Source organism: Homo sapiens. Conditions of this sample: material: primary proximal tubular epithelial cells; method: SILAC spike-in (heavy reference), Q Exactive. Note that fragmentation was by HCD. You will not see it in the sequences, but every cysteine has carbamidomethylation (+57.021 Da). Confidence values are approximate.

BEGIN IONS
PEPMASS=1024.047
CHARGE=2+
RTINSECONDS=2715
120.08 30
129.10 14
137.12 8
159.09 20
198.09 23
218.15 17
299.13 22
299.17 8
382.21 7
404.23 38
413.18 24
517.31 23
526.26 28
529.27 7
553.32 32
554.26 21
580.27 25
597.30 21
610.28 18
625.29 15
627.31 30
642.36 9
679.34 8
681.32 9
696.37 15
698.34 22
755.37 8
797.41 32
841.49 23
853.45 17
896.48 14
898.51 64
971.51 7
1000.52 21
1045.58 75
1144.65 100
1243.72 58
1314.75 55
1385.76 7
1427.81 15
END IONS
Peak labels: y2+ = 218.15 | y3+ = 404.23 | y4+ = 517.31 | y7+ = 841.49 | y8+ = 898.51 | y9+ = 1045.58 | y10+ = 1144.65 | y11+ = 1243.72 | y12+ = 1314.75 | y1-H2O+ = 129.10 | NLA internal = 299.17 | GPNL internal = 382.21 | Imm-F = 120.08 | Imm-W = 159.09
Proposed peptides:
1. [Acetyl]-M[Oxidation]TNTNLAVVFGPNLLWAK | 0.90
Modified residues: acetylation on the N-terminus and oxidation on M1; Elemental formula: C94H147N23O26S; Precursor neutral mass: 2046.079 Da; Order not fixed by the main ion series: M1-L6, P12-L14, A17-K18